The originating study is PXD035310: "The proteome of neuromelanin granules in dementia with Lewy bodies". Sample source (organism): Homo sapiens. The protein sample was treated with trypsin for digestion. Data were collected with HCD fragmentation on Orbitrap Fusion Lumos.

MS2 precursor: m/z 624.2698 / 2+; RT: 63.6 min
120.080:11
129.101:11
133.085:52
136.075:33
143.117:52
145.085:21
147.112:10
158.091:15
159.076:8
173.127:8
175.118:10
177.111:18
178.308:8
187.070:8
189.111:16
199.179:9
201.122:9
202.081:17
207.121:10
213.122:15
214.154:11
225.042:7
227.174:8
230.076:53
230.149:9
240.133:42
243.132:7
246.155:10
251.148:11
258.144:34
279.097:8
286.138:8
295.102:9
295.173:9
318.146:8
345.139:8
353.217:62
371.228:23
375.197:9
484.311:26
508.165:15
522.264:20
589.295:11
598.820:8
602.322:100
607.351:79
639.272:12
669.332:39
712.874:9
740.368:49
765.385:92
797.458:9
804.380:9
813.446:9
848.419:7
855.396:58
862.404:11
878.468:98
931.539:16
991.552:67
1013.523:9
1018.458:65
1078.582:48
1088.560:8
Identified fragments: y1 = 175.118 | y2 = 246.155 | y3 = 375.197 | y4 = 522.264 | y5 = 669.332 | y6 = 740.368 | y7 = 855.396 | y8 = 1018.458 | b2 = 230.076 | b4 = 508.165 | y1-NH3 = 158.091 | a2 = 202.081 | immonium F = 120.080 | immonium Y = 136.075
Candidate: [Carbamidomethyl]-GDYDAFFEAR [fair]